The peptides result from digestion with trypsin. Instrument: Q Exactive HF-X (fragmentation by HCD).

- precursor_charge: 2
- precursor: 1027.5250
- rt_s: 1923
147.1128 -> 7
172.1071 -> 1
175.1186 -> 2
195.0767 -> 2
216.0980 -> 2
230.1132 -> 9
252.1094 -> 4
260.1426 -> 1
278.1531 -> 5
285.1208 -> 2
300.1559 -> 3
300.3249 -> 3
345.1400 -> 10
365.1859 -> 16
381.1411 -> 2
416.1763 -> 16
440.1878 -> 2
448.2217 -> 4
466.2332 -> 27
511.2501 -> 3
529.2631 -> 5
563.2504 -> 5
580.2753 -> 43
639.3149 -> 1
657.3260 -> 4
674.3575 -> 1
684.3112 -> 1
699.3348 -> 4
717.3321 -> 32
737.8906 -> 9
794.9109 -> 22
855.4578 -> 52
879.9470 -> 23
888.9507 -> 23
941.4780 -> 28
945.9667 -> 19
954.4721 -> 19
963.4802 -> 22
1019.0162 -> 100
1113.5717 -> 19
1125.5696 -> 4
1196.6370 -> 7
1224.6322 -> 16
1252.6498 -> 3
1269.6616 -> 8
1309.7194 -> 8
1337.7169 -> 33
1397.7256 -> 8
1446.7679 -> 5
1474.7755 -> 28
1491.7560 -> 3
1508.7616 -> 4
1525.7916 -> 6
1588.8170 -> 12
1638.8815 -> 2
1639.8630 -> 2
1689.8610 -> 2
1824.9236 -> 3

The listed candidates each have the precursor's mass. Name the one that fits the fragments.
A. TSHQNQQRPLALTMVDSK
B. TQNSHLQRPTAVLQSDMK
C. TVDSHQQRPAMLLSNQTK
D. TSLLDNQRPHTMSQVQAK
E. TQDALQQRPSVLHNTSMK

The peptide is TQDALQQRPSVLHNTSMK (E). How many b and y ions match? 2 for A, 7 for B, 2 for C, 2 for D and 29 for E.

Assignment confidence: 99%
Annotated peaks: y1 (147.1128), int NT (216.0980), b2 (230.1132), int HN (252.1094), y2-H2O (260.1426), y2 (278.1531), int DAL (300.1559), b3 (345.1400), y3 (365.1859), b4 (416.1763), int HNTS (440.1878), y4-H2O (448.2217), y4 (466.2332), b5-H2O (511.2501), b5 (529.2631), y5-NH3 (563.2504), y5 (580.2753), b6-H2O (639.3149), b6 (657.3260), y6 (717.3321), b13++ (737.8906), b14++ (794.9109), y15++ (855.4578), b16-H2O++ (879.9470), b16++ (888.9507), b8 (941.4780), b17-NH3++ (945.9667), b17++ (954.4721), p-NH3++ (1019.0162), y10 (1113.5717), b10 (1125.5696), a11 (1196.6370), b11 (1224.6322), y11-NH3 (1252.6498), y11 (1269.6616), a12 (1309.7194), b12 (1337.7169), y12 (1397.7256), b13 (1474.7755), y13-NH3 (1508.7616), y13 (1525.7916), b14 (1588.8170), y14 (1638.8815), b15 (1689.8610), y16 (1824.9236)